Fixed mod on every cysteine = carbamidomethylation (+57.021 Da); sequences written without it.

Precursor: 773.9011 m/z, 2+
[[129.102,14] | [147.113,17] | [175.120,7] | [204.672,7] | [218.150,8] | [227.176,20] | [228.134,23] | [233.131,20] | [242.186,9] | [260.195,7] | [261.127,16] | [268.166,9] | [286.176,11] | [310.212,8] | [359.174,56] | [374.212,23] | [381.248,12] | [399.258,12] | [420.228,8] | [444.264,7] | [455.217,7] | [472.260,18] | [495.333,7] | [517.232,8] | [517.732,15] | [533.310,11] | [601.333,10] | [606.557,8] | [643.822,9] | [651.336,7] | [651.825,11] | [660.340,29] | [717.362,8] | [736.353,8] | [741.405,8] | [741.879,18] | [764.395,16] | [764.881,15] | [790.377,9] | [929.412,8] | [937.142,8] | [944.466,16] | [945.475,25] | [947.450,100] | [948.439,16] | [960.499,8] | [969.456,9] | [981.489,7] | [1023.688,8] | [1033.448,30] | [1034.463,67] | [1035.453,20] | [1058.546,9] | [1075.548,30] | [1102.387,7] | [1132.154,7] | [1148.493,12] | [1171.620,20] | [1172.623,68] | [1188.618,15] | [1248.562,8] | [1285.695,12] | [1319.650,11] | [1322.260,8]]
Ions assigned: y1 (147.113); y2 (260.195); y3 (420.228); y4 (533.310); y8 (947.450); y9 (1075.548); y10 (1188.618); y11 (1319.650); y11 2+ (660.340); y12 2+ (717.362); b2 (228.134); b3 (359.174); b4 (472.260); y1-H2O (129.102); y2-H2O (242.186); y10-NH3 (1171.620); y11-H2O 2+ (651.336); y11-NH3 2+ (651.825); a4 (444.264)
Best match: LNMLKPDSDLCLK 99%
Modifications: only the fixed ones
Chemical formula: C66H115N17O21S2
Theoretical neutral mass: 1545.7895 Da
Precursor error: -1.2 ppm
Precursor neutral mass: 1545.788 Da
Order taken from the database: P6-D9

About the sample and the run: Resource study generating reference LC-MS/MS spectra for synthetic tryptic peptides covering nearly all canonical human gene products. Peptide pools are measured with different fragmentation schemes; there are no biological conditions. These are HCD spectra. Source: synthetic peptides.